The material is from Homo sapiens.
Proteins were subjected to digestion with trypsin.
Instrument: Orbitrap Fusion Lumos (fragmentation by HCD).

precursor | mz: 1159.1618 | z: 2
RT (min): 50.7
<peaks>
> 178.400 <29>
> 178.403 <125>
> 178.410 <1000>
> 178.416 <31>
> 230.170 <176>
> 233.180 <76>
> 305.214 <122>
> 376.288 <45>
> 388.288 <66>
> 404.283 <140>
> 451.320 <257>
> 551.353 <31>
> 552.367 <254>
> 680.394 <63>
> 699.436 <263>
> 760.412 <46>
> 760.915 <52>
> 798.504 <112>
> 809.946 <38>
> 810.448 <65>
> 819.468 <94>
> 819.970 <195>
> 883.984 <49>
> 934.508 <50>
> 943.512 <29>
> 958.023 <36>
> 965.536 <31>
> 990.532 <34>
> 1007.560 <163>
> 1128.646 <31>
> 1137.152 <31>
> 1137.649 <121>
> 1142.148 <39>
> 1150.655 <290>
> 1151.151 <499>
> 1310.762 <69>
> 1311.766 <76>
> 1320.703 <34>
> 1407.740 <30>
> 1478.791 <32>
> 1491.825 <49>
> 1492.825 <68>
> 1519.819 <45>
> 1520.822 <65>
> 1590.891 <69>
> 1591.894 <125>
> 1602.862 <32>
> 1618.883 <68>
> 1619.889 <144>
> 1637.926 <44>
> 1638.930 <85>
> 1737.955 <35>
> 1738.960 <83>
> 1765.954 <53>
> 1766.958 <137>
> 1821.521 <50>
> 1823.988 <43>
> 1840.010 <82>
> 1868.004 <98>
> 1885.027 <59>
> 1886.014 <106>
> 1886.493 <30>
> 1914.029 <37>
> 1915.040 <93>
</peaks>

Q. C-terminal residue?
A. Lysine, K.

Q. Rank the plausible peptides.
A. (tmtpro)-VFEGNRPTNSIVFTK(tmtpro) (firm)

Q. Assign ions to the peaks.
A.
305.214 → cleaved tag
376.288 → a1
404.283 → b1
451.320 → y1
551.353 → b2
552.367 → y2
680.394 → b3
699.436 → y3
760.412 → b11^2
760.915 → b11^2 iso1
798.504 → y4
809.946 → b12^2
810.448 → b12^2 iso1
819.468 → y12^2
883.984 → y13^2
990.532 → b6-NH3
1007.560 → b6
1150.655 → precursor-NH3^2
1151.151 → precursor-NH3^2 iso1
1310.762 → y9
1311.766 → y9 iso1
1491.825 → a11
1492.825 → a11 iso1
1519.819 → b11
1520.822 → b11 iso1
1590.891 → a12
1591.894 → a12 iso1
1618.883 → b12
1637.926 → y12
1638.930 → y12 iso1
1737.955 → a13
1765.954 → b13
1766.958 → y13
1914.029 → y14

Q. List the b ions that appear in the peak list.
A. b1, b2, b3, b6, b11, b12 and b13.